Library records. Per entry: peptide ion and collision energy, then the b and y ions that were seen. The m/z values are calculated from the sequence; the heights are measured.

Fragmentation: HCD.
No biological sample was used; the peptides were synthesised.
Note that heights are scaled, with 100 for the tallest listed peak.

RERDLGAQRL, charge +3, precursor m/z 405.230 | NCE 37
132.102 / 5 y1
221.630 / 20 b3++
244.153 / 2 y4++
279.143 / 69 b4++
286.151 / 31 b2
288.203 / 6 y2
335.685 / 3 b5++
364.196 / 22 b6++
386.719 / 3 y7++
399.714 / 34 b7++
416.262 / 20 y3
442.252 / 4 b3
463.744 / 43 b8++
487.299 / 21 y4
529.291 / 9 y9++
544.320 / 100 y5
557.279 / 2 b4
657.404 / 21 y6
727.385 / 2 b6
772.431 / 5 y7
798.422 / 3 b7
926.480 / 1 b8

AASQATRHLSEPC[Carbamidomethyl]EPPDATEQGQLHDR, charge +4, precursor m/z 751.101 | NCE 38
143.081 / 27 b2
175.119 / 79 y1
214.106 / 11 y3++
230.114 / 5 b3
270.648 / 7 y4++
290.146 / 38 y2
358.172 / 6 b4
412.212 / 15 b8++
427.205 / 58 y3
429.209 / 9 b5
468.754 / 8 b9++
512.270 / 20 b10++
540.289 / 42 y4
542.263 / 6 y9++
576.791 / 35 b11++
577.781 / 12 y10++
578.274 / 9 b16+++
625.318 / 12 b12++
635.295 / 8 y11++
668.347 / 17 y5
683.821 / 23 y12++
686.358 / 32 b7
705.333 / 15 b13++
725.369 / 100 y6
732.347 / 71 y13++
769.854 / 25 b14++
818.381 / 8 b15++
823.417 / 37 b8
853.427 / 60 y7
924.421 / 9 b17++
925.410 / 8 y16++
936.501 / 32 b9
982.470 / 39 y8
1023.533 / 14 b10
1083.518 / 32 y9
1152.576 / 67 b11
1154.555 / 39 y10
1269.582 / 16 y11
1366.635 / 25 y12
1463.687 / 18 y13
1465.676 / 5 y26++
1538.702 / 21 b14

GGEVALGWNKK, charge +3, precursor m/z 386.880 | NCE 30
115.050 / 39 b2
147.113 / 16 y1
244.093 / 15 b3
275.208 / 14 y2
288.169 / 1 y4++
316.679 / 16 y5++
343.161 / 2 b4
373.221 / 40 y6++
389.251 / 18 y3
408.740 / 41 y7++
414.198 / 2 b5
458.274 / 21 y8++
575.330 / 16 y4
632.352 / 100 y5
745.436 / 36 y6
816.473 / 32 y7

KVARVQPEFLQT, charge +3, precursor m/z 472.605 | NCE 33
120.066 / 53 y1
228.171 / 1 b2
248.124 / 5 y2
341.722 / 7 b6++
390.248 / 5 b7++
454.769 / 78 b8++
528.303 / 100 b9++
584.846 / 19 b10++
648.875 / 2 b11++
682.436 / 20 b6
908.531 / 15 b8
1055.600 / 13 b9
1168.684 / 3 b10

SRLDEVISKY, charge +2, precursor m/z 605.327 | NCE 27
182.081 / 8 y1
310.176 / 20 y2
350.685 / 2 b6++
357.224 / 1 b3
397.208 / 21 y3
407.227 / 1 b7++
450.743 / 3 b8++
472.251 / 9 b4
510.292 / 3 y4
514.790 / 4 b9++
601.294 / 13 b5
609.361 / 2 y5
700.362 / 37 b6
738.403 / 3 y6
813.446 / 100 b7
900.479 / 65 b8
966.514 / 3 y8
1028.573 / 10 b9

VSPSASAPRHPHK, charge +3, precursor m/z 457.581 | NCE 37
147.113 / 22 y1
187.108 / 49 b2
284.172 / 28 y2
381.224 / 51 y3
386.222 / 9 y6++
421.741 / 7 y7++
465.257 / 14 y8++
500.775 / 34 y9++
518.283 / 4 y4
544.291 / 100 y10++
592.818 / 45 y11++
636.334 / 12 y12++
674.385 / 4 y5
771.437 / 58 y6
842.474 / 16 y7
929.506 / 36 y8
1000.544 / 25 y9
1087.576 / 31 y10

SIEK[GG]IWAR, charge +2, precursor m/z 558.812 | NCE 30
175.119 / 21 y1
201.123 / 31 b2
246.156 / 21 y2
330.166 / 6 b3
394.232 / 4 y5++
432.235 / 44 y3
458.754 / 13 y6++
515.296 / 8 y7++
545.319 / 43 y4
572.304 / 7 b4
685.388 / 6 b5
787.457 / 39 y5
916.500 / 100 y6
942.504 / 2 b7

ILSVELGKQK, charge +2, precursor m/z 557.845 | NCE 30
147.113 / 6 y1
227.175 / 30 b2
314.207 / 7 b3
351.711 / 2 y6++
401.245 / 4 y7++
403.266 / 1 y3
444.761 / 26 y8++
460.288 / 9 y4
501.303 / 28 y9++
542.318 / 2 b5
573.372 / 12 y5
702.414 / 22 y6
801.483 / 14 y7
888.515 / 100 y8
1001.599 / 13 y9

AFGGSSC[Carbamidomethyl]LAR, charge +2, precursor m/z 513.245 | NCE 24
175.119 / 2 y1
219.113 / 29 b2
246.156 / 2 y2
276.134 / 5 b3
333.156 / 2 b4
347.171 / 1 y6++
359.240 / 1 y3
404.193 / 5 y8++
420.188 / 1 b5
477.727 / 19 y9++
519.271 / 3 y4
606.303 / 9 y5
693.335 / 7 y6
750.356 / 11 y7
807.378 / 100 y8
954.446 / 1 y9

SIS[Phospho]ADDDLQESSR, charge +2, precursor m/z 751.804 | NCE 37
175.119 / 18 y1
201.123 / 6 b2
262.151 / 12 y2
349.183 / 44 y3
368.122 / 6 b3
478.226 / 39 y4
606.284 / 51 y5
719.368 / 80 y6
834.395 / 58 y7
949.422 / 67 y8
1064.449 / 100 y9
1135.486 / 39 y10

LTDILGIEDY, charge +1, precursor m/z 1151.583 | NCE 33
182.081 / 11 y1
215.139 / 12 b2
297.108 / 6 y2
330.166 / 100 b3
426.151 / 5 y3
443.250 / 46 b4
539.235 / 1 y4
556.334 / 6 b5
613.356 / 28 b6
709.340 / 3 y6
726.440 / 3 b7

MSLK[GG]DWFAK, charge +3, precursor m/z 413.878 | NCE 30
147.113 / 67 y1
183.113 / 3 y3++
218.150 / 74 y2
219.080 / 25 b2
332.164 / 3 b3
365.218 / 73 y3
454.735 / 17 y6++
511.277 / 23 y7++
551.298 / 54 y4
554.793 / 11 y8++
574.302 / 4 b4
666.325 / 100 y5
908.462 / 50 y6

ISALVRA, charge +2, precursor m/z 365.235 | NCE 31
201.123 / 10 b2
246.156 / 5 y2
272.160 / 12 b3
345.224 / 14 y3
458.309 / 36 y4
529.346 / 62 y5
616.378 / 100 y6

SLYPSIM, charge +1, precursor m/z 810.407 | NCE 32
150.058 / 6 y1
201.123 / 32 b2
263.142 / 37 y2
350.174 / 12 y3
364.187 / 16 b3
447.227 / 100 y4
461.239 / 7 b4
548.271 / 4 b5
610.291 / 17 y5